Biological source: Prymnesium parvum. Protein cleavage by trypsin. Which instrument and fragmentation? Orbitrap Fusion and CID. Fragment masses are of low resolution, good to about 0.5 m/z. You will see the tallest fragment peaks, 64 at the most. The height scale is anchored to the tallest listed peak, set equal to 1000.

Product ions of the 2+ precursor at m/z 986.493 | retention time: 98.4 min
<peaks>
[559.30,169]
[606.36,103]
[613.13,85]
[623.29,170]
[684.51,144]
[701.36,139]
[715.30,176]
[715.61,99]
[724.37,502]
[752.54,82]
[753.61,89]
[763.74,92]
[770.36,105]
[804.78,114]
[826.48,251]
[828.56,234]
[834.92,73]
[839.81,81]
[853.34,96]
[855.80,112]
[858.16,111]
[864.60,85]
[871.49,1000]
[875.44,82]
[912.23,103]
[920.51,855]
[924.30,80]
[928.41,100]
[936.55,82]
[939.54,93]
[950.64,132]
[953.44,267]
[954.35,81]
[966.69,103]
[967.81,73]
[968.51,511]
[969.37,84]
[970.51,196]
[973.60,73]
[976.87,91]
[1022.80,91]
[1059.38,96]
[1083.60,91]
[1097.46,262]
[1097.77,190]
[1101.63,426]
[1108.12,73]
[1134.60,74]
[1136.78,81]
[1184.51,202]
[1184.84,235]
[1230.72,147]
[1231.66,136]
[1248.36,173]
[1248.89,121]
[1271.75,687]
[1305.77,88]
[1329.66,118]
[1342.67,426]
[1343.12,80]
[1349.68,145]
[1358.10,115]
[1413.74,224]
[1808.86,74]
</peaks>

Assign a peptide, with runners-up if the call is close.
MLSNLAASSIIFTNSM[Oxidation]AGK
How sure: 0.99
Competing matches: none

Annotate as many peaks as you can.
| m/z | ion |
|---|---|
| 623.29 | y6 |
| 724.37 | y7 |
| 871.49 | y8 |
| 1097.46 | y10 |
| 1184.51 | y11 |
| 1271.75 | y12 |
| 1342.67 | y13 |
| 1413.74 | y14 |
| 864.60 | y17²⁺ |
| 559.30 | b5 |
| 701.36 | b7 |
| 875.44 | b9 |
| 1101.63 | b11 |
| 1349.68 | b13 |
| 770.36 | b8-H2O |
| 970.51 | b10-H2O |
| 1083.60 | b11-H2O |
| 1230.72 | b12-H2O |
| 1808.86 | b18-NH3 |

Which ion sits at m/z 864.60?
The ion y17²⁺ accounts for m/z 864.60: the last 17 residues (SNLAASSIIFTNSMAGK), charge 2+.

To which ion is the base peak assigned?
The ion observed at m/z 871.49 is y8. It represents the last 8 residues (FTNSMAGK), charge 1+.

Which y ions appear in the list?
y6, y7, y8, y10, y11, y12, y13, y14 and y17.

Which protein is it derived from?
Glutathione transferase (AB1Y20_019541, A0AB34JRC4), residues 1 to 19.